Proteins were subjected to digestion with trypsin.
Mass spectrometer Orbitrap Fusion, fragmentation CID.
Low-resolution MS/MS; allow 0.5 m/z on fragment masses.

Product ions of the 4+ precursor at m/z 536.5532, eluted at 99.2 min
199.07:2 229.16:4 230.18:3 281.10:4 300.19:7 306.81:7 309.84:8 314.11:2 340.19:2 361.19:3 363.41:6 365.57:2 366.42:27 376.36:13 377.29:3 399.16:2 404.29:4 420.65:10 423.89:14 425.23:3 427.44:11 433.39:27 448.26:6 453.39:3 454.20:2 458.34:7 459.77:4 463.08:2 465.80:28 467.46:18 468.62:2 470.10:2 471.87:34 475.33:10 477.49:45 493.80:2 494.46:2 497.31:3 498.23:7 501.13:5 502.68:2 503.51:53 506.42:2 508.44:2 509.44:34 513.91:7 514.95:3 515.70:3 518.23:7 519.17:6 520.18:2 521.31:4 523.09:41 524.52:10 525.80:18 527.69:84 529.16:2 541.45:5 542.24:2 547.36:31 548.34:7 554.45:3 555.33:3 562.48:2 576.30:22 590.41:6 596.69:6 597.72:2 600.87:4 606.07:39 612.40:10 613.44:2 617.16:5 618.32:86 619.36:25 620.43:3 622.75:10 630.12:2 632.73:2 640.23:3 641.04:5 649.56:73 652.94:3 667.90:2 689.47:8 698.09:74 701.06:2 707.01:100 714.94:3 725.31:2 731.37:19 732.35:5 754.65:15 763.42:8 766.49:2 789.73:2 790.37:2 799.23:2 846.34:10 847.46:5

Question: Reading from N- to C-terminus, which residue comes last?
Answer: Lysine, i.e. K.

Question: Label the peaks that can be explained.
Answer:
| m/z | ion |
|---|---|
| 376.36 | y1 +K[+229.1629] |
| 475.33 | y2 +V |
| 612.40 | y3 +H |
| 477.49 | y6²⁺ +NNI |
| 606.07 | y8²⁺ +EQ |
| 649.56 | y9²⁺ +S |
| 433.39 | y9³⁺ |
| 707.01 | y10²⁺ +D |
| 471.87 | y10³⁺ |
| 509.44 | y11³⁺ +L |
| 448.26 | b2 +[+229.1629]-FA |
| 547.36 | b3 +V |
| 618.32 | b4 +A |
| 731.37 | b5 +L |
| 366.42 | b5²⁺ |
| 846.34 | b6 +D |
| 423.89 | b6²⁺ |
| 467.46 | b7²⁺ +S |
| 548.34 | b3+i |
| 613.44 | y3+i |
| 619.36 | b4+i |
| 732.35 | b5+i |
| 847.46 | b6+i |

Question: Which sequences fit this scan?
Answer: [+229.1629]-FAVALDSEQNNIHVK[+229.1629], high, 99%

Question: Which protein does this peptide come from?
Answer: Transcription elongation factor SPT5 (SUPT5H, O00267), residues 583 to 597.

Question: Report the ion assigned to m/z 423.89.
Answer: m/z 423.89 is assigned as b6²⁺, that is, the first 6 residues (FAVALD), charge 2+.

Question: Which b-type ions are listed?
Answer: b2, b3, b4, b5, b6 and b7.

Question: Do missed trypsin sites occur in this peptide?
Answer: It has none.